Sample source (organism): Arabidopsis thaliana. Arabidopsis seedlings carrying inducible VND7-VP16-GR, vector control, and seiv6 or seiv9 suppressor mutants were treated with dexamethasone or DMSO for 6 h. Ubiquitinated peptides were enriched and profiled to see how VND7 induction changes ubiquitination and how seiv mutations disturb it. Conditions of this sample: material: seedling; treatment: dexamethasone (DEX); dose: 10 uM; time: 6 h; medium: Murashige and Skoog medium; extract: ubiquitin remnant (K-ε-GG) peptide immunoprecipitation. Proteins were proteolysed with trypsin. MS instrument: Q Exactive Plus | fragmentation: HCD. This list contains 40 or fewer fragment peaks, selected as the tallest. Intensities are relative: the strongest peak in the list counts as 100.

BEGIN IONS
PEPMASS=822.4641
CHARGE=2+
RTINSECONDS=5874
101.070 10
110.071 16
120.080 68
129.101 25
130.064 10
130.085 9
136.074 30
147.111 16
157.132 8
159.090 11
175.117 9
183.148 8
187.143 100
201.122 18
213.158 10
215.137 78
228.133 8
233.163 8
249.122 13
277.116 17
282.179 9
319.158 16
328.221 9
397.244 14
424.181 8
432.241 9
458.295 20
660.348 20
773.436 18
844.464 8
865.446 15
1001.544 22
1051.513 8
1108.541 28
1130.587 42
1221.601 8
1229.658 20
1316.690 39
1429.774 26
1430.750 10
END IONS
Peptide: TILSVEDIIDLIGDK (prob. 0.90)
Modifications: none
Calculated monoisotopic mass: 1642.9029 Da
Precursor error: +6.5 ppm
Explained intensity: 59%
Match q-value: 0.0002
Stretches of unproven order: T1-I2, D7-I8, D10-L11, G13-D14
Peak identities:
129.101  y1-H2O
130.085  y1-NH3
147.111  y1
187.143  a2
201.122  int(LS)
215.137  b2
319.158  y3
328.221  b3
397.244  b4-H2O
432.241  y4
660.348  y6
773.436  y7
1001.544  y9
1130.587  y10
1229.658  y11
1316.690  y12
1429.774  y13
Another precursor seems to contribute: EFFLGWFMEPLTK, 2+, precursor 822.91. Ions: b2 277.116, b3 424.181, y4 458.295, y7 865.446, y9 1108.541